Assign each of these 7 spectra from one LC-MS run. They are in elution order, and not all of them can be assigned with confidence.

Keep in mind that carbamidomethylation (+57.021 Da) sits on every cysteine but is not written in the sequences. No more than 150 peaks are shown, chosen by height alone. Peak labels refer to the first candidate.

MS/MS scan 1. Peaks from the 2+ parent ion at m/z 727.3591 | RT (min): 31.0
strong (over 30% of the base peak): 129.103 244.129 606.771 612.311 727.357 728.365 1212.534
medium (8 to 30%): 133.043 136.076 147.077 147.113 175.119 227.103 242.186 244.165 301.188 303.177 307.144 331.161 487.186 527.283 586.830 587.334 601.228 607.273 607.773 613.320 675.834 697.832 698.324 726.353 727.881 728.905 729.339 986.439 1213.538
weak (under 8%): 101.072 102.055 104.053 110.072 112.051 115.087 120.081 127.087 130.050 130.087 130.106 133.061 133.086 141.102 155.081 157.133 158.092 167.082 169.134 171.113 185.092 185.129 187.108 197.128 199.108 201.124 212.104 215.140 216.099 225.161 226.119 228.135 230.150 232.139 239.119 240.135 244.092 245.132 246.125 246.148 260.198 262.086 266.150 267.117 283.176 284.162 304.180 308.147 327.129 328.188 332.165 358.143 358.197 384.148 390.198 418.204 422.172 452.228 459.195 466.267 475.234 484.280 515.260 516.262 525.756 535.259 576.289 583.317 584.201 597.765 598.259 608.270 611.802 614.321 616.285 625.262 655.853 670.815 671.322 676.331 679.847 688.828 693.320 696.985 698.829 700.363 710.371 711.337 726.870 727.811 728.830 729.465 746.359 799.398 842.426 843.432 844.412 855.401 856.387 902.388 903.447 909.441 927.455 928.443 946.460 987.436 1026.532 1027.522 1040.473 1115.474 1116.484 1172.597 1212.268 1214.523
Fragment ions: -
Match: unknown
Precursor neutral mass: 1452.704 Da

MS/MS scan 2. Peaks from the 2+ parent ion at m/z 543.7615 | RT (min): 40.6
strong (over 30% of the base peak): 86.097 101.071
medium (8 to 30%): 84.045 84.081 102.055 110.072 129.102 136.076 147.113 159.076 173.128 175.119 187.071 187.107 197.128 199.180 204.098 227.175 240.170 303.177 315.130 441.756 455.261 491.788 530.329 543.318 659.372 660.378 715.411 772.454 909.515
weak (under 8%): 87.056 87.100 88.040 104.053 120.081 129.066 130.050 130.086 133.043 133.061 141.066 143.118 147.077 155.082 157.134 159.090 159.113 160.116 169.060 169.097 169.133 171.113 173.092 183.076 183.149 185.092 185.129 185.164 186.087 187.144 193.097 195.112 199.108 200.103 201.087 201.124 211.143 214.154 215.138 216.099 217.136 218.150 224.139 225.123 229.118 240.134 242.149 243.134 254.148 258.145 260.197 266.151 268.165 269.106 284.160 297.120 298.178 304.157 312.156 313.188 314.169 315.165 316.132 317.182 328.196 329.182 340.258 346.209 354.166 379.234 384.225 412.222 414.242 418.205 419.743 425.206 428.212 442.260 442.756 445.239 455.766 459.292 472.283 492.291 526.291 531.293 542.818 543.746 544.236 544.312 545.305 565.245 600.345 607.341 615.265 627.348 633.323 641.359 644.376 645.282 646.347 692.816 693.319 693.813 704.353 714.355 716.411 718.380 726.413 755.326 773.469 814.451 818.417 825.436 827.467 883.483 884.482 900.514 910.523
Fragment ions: -
Match: no peptide assigned
Precursor neutral mass: 1085.508 Da

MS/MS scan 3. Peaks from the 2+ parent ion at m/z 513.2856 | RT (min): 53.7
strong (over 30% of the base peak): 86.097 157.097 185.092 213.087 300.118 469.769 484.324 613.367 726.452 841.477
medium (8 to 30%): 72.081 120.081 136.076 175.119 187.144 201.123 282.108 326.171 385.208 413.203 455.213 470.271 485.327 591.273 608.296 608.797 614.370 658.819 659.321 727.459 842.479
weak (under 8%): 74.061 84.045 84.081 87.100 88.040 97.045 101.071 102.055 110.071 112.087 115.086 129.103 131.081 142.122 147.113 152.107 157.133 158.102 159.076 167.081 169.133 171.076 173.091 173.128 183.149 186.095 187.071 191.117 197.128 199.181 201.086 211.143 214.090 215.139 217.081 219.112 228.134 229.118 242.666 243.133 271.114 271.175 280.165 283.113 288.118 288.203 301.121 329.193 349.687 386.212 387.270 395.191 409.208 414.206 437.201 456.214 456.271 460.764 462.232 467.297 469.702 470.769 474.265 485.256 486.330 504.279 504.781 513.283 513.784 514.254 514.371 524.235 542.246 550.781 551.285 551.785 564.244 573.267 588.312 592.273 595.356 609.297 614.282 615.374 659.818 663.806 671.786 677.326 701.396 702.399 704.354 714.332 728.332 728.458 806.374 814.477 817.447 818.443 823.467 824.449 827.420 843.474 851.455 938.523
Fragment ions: -
Match: none found
Precursor neutral mass: 1024.557 Da

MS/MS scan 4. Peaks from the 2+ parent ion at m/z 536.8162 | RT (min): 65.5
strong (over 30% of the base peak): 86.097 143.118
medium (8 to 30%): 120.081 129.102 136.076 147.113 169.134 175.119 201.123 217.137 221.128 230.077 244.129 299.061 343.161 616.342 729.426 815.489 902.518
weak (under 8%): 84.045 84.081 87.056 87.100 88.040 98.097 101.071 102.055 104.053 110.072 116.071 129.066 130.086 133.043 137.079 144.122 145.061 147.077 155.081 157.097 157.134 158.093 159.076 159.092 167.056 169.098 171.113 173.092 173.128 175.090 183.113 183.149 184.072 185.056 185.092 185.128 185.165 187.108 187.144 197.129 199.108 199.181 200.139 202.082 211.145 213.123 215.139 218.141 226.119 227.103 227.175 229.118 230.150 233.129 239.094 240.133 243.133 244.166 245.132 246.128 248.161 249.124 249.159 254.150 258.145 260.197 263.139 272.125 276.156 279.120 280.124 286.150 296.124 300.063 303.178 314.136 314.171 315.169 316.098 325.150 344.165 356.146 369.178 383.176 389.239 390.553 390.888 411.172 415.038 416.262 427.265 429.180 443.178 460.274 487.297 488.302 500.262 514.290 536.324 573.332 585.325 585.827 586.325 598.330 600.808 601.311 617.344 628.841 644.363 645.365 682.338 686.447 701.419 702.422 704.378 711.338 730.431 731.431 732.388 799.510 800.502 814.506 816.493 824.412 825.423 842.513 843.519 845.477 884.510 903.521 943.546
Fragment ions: -
Match: no peptide assigned
Precursor neutral mass: 1071.618 Da

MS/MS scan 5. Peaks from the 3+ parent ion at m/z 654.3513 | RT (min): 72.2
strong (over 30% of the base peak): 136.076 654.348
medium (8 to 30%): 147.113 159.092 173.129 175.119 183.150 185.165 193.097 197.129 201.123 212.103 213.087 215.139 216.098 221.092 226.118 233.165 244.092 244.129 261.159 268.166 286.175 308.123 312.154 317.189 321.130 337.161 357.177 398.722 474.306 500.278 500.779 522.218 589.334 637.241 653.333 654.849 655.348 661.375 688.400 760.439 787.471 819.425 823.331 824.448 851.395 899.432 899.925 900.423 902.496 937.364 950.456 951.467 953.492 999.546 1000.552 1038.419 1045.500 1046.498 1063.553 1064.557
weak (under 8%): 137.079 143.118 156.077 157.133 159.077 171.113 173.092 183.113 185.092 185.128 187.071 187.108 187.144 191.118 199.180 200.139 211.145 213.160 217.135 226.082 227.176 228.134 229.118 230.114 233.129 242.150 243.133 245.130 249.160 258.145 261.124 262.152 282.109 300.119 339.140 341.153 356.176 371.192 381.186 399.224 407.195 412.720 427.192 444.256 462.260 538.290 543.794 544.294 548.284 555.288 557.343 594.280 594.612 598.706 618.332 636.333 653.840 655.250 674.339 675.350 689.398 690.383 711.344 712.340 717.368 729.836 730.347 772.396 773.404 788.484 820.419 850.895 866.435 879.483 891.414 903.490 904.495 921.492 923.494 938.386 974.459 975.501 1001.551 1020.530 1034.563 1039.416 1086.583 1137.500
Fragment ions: -
Match: unidentified
Precursor neutral mass: 1960.032 Da

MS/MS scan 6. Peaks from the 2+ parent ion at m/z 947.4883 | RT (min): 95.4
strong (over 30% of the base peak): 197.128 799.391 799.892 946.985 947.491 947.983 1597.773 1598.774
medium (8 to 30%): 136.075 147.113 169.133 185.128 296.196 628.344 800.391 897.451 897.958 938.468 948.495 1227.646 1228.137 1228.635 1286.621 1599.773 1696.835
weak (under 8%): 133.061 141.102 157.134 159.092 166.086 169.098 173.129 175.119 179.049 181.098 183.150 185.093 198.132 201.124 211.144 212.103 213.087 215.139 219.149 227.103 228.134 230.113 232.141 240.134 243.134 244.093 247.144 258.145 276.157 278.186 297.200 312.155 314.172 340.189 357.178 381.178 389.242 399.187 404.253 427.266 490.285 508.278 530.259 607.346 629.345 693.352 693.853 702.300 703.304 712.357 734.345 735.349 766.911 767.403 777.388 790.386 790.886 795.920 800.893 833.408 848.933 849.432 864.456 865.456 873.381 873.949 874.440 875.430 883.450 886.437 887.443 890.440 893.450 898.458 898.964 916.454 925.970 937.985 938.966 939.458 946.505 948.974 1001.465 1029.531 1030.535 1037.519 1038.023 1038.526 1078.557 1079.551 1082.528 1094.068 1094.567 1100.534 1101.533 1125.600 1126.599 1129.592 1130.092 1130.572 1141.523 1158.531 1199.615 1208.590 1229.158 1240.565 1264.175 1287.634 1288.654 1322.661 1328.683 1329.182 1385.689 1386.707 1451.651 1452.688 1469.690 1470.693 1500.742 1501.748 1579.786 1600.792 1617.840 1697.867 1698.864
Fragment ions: -
Match: unassigned
Precursor neutral mass: 1892.962 Da

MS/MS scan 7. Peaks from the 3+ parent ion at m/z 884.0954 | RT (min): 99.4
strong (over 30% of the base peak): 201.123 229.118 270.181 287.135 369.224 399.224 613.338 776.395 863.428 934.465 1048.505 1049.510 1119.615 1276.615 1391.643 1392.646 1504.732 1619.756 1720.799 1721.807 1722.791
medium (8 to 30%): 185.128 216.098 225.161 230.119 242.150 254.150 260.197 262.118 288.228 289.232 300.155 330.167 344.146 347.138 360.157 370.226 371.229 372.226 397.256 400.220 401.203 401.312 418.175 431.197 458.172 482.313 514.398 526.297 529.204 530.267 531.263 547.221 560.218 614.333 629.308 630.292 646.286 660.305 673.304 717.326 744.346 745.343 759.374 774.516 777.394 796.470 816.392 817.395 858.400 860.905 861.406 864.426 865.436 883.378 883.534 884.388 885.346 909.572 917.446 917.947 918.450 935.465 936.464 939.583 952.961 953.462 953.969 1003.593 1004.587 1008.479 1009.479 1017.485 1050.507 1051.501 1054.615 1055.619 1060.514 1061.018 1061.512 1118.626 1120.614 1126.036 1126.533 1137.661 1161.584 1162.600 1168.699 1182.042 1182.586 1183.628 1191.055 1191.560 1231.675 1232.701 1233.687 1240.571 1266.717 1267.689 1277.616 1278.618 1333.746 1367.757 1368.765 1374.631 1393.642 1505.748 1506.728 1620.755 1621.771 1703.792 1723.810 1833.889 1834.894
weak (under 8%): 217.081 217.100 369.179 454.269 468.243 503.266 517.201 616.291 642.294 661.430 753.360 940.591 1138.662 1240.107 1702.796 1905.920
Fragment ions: -
Match: no reliable match
Precursor neutral mass: 2649.264 Da

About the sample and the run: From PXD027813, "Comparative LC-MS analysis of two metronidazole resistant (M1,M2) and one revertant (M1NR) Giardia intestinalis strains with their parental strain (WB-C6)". Sample origin: Giardia lamblia ATCC 50803. Conditions of this sample: material: trophozoite cells; medium: TYI-S-33; strain: WB-C6; genotype: parental, metronidazole sensitive. Protease: trypsin. Measured on Q Exactive Plus (HCD).